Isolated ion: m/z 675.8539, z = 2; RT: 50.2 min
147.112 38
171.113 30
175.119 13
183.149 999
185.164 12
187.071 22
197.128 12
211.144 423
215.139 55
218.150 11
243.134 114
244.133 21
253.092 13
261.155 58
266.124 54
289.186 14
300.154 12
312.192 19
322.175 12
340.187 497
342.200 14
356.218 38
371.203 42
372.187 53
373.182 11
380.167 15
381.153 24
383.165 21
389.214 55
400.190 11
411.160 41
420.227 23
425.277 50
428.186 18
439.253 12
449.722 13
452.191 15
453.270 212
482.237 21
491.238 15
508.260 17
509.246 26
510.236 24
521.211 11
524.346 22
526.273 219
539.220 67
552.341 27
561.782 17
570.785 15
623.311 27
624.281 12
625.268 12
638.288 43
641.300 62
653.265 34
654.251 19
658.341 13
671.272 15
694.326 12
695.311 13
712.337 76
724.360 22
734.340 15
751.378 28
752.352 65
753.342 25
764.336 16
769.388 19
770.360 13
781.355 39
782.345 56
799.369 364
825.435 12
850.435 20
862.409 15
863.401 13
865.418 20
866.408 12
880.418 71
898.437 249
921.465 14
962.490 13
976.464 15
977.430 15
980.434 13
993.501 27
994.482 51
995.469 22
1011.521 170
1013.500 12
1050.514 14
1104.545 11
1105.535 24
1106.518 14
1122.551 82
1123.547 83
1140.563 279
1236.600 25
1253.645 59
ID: PIELVSADHQNK
Estimated confidence: near certain, 99%
Mods: none
Formula: C58H95N17O20
Calculated monoisotopic mass: 1349.6939 Da
Share of listed intensity explained: 83%
Bond coverage: 11 of 11
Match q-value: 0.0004
Protein: ABC-type transporter, periplasmic component (Rmet_3518, Q1LHI6)
Residues: 70-81
Precursor neutral mass: 1349.693 Da
Order not shown by the fragments: none
Peak annotations: 147.11 -> y1, 183.15 -> a2, 187.07 -> int. AD, 211.14 -> b2, 215.14 -> int. IE-CO, 243.13 -> int. IE, 253.09 -> int. DH, 261.16 -> y2, 266.12 -> int. HQ, 312.19 -> a3, 322.18 -> b3-H2O, 340.19 -> b3, 342.20 -> int. ELV, 356.22 -> int. IEL, 371.20 -> y3-H2O, 372.19 -> y3-NH3, 380.17 -> int. HQN, 381.15 -> int. DHQ, 389.21 -> y3, 400.19 -> y7^2, 411.16 -> int. SADH, 425.28 -> a4, 449.72 -> y8^2, 452.19 -> int. ADHQ, 453.27 -> b4, 508.26 -> y4-H2O, 509.25 -> y4-NH3, 524.35 -> a5, 526.27 -> y4, 552.34 -> b5, 561.78 -> y10-H2O^2, 570.79 -> y10^2, 641.30 -> y5, 694.33 -> y6-H2O, 695.31 -> y6-NH3, 712.34 -> y6, 781.36 -> y7-H2O, 782.35 -> y7-NH3, 799.37 -> y7, 825.44 -> b8, 880.42 -> y8-H2O, 898.44 -> y8, 962.49 -> b9, 993.50 -> y9-H2O, 1011.52 -> y9, 1122.55 -> y10-H2O, 1123.55 -> y10-NH3, 1140.56 -> y10, 1253.65 -> y11

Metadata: The sample under study is from Cupriavidus metallidurans CH34. The enzyme used for digestion was trypsin. Measured on Orbitrap Exploris 480 (HCD).